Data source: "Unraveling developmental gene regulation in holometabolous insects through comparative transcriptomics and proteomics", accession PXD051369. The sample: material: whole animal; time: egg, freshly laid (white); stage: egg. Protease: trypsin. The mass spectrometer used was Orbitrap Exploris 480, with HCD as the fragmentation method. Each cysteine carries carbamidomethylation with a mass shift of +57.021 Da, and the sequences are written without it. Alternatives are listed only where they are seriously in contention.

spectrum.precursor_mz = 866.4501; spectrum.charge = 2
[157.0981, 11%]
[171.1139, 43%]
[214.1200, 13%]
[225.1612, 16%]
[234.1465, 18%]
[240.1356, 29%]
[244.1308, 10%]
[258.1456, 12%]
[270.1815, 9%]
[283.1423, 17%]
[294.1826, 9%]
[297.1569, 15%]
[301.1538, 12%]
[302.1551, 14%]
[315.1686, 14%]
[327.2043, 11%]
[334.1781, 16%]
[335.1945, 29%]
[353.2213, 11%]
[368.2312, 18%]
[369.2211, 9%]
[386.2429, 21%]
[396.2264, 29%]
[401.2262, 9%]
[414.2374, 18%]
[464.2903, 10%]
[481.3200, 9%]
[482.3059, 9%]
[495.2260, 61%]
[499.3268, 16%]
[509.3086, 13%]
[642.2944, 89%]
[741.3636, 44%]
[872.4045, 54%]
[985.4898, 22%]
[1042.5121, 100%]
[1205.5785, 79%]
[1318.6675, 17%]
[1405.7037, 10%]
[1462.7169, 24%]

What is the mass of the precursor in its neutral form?
Mass (neutral) 1730.886 Da, computed as (m/z − 1.00728) × 2.

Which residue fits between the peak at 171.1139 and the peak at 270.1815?
The distance between the peaks is 99.0676, which fits the residue mass of valine (V), 99.0684.

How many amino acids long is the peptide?
16 residues long.

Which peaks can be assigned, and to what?
* 234.1465 = y2
* 335.1945 = y3
* 495.2260 = y4
* 642.2944 = y5
* 741.3636 = y6
* 872.4045 = y7
* 985.4898 = y8
* 1042.5121 = y9
* 1205.5785 = y10
* 1318.6675 = y11
* 1405.7037 = y12
* 1462.7169 = y13
* 171.1139 = b2
* 270.1815 = b3
* 327.2043 = b4
* 414.2374 = b5
* 396.2264 = b5-H2O
* 509.3086 = b6-H2O
* 386.2429 = a5
* 157.0981 = GV internal
* 214.1200 = GVG internal
* 240.1356 = GSL-H2O internal
* 244.1308 = VGS internal
* 258.1456 = GSL internal
* 301.1538 = GVGS internal
* 302.1551 = GLM internal
* 334.1781 = LYG internal
* 401.2262 = GLMV internal

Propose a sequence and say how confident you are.
IGVGSLYGLMVFCTSK
Assignment confidence: 99%
Close rivals: none in contention

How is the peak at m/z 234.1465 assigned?
Identity of m/z 234.1465: y2 - the last 2 residues (SK), charge 1+.

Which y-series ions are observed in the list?
y2, y3, y4, y5, y6, y7, y8, y9, y10, y11, y12 and y13.